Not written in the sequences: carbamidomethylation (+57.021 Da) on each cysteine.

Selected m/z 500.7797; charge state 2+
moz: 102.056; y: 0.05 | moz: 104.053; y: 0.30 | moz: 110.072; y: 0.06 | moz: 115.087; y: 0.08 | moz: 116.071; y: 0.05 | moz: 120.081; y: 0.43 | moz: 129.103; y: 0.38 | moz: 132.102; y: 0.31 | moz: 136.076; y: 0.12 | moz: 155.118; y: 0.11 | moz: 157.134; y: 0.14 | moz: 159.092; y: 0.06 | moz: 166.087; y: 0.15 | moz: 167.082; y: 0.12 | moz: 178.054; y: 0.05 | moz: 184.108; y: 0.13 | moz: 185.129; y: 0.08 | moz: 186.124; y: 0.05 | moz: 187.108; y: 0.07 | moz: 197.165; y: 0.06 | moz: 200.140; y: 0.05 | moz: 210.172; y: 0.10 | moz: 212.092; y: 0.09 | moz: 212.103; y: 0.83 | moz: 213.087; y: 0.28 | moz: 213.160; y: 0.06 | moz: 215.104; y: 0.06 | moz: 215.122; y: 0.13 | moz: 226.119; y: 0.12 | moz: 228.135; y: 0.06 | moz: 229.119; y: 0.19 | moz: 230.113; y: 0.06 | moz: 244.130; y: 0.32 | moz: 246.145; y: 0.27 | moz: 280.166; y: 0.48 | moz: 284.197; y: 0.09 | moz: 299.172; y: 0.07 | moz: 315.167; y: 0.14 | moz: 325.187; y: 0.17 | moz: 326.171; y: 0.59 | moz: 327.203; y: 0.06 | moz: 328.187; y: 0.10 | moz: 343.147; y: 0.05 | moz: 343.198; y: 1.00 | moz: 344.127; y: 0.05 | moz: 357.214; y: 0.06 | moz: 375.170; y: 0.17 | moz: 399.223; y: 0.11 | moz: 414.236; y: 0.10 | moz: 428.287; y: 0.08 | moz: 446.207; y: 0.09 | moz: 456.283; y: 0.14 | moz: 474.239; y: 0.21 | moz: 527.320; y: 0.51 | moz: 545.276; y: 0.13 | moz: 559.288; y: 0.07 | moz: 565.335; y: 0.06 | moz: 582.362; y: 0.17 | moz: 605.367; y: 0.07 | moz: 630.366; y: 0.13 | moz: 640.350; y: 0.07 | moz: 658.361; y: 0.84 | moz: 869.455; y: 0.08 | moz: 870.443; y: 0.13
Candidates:
1) KDVLAMPNL [confident]
Elemental formula: C44H77N11O13S; Theoretical neutral mass: 999.5423 Da; Error: +2.5 ppm; Intensity explained: 63%; Bond coverage: 7 of 8; Residues whose order the peaks leave open: K1-D2
Annotation: {"imm(M)": 104.053, "y1+": 132.102, "int. LA-CO": 157.134, "int. PN-CO": 184.108, "int. LA": 185.129, "int. DV-CO": 187.108, "int. PN": 212.103, "int. VL": 213.160, "int. DV": 215.104, "b2-H2O+": 226.119, "y2-H2O+": 228.135, "y2-NH3+": 229.119, "b2+": 244.130, "y2+": 246.145, "int. VLA": 284.197, "b3-H2O+": 325.187, "b3-NH3+": 326.171, "int. DVL": 328.187, "b3+": 343.198, "int. DVLA": 399.223, "a4+": 428.287, "b4+": 456.283, "y4+": 474.239, "b5+": 527.320, "y5+": 545.276, "a6+": 630.366, "b6-H2O+": 640.350, "b6+": 658.361, "b8+": 869.455}

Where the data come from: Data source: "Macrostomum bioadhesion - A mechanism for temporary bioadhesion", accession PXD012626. The sample comes from Macrostomum lignano. Sample conditions: strain: DV1; material: tail tissue; extract: deglycosylated. Digested with Lys-N. Acquisition: HCD on Q Exactive.